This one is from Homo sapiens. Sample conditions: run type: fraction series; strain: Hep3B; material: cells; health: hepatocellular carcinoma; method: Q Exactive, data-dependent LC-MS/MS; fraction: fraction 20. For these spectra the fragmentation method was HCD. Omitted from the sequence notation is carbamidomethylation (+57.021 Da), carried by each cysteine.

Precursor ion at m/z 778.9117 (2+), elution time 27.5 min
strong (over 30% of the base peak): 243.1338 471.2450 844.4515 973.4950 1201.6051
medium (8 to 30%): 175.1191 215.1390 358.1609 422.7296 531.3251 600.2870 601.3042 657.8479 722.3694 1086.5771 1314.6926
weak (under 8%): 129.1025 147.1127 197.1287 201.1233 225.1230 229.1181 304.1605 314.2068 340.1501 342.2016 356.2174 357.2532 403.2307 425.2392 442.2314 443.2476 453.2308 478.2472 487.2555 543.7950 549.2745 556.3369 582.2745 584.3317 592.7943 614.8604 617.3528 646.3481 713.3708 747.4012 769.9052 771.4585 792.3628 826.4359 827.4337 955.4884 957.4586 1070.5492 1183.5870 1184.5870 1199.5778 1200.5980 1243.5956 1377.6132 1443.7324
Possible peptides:
  IEIDIEPTDKVER (99%)
Formula: C67H113N17O25
Theoretical neutral mass: 1555.8094 Da
Share of listed intensity explained: 91%
Bonds covered: 12 of 12
Stretches of unproven order: none
Peak labels:
- 175.1191: y1
- 201.1233: internal-ID-CO
- 215.1390: a2
- 225.1230: b2-H2O
- 229.1181: internal-ID
- 243.1338: b2
- 304.1605: y2
- 340.1501: internal-EID-H2O
- 342.2016: internal-IDI
- 356.2174: b3
- 358.1609: internal-EID
- 403.2307: y3
- 422.7296: y7++
- 442.2314: internal-PTDK
- 443.2476: a4
- 453.2308: b4-H2O
- 471.2450: b4
- 478.2472: y8-H2O++
- 487.2555: y8++
- 531.3251: y4
- 543.7950: y9++
- 556.3369: a5
- 584.3317: b5
- 592.7943: y10-NH3++
- 601.3042: y10++
- 646.3481: y5
- 657.8479: y11++
- 713.3708: b6
- 722.3694: y12++
- 747.4012: y6
- 769.9052: p-H2O++
- 826.4359: y7-H2O
- 844.4515: y7
- 955.4884: y8-H2O
- 973.4950: y8
- 1086.5771: y9
- 1183.5870: y10-H2O
- 1184.5870: y10-NH3
- 1201.6051: y10
- 1314.6926: y11
- 1443.7324: y12